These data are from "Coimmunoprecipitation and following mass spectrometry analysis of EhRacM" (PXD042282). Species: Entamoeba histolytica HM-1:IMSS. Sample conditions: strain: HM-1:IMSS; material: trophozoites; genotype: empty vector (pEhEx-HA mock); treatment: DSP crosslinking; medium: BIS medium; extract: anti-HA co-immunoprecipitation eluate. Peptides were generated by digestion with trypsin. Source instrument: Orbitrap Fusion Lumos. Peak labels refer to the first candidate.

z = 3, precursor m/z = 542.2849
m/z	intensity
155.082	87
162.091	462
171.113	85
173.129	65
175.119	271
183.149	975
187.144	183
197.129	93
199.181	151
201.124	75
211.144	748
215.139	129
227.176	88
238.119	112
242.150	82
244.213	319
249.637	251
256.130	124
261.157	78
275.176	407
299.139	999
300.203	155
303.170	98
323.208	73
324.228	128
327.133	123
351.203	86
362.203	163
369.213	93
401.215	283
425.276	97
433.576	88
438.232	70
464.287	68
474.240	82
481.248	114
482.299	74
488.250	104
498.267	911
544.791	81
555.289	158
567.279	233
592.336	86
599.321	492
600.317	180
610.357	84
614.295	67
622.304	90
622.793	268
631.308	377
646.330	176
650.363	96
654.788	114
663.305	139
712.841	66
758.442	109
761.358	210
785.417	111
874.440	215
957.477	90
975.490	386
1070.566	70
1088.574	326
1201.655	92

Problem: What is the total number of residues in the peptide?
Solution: Peptide length = 13 residues.

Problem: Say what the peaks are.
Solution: 261.157 y2 +NK, 362.203 y3 +T, 646.330 y5 +FH, 761.358 y6 +D, 874.440 y7 +L, 975.490 y8 +T, 488.250 y8^2, 1088.574 y9 +L, 544.791 y9^2, 1201.655 y10 +L, 433.576 y11^3 +P, 327.133 b2 +YY, 481.248 y4-H2O, 957.477 y8-H2O, 1070.566 y9-H2O, 299.139 a2, 324.228 int. PLL, 425.276 int. PLLT

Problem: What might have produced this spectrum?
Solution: YYPLLTLDFHTNK (0.99)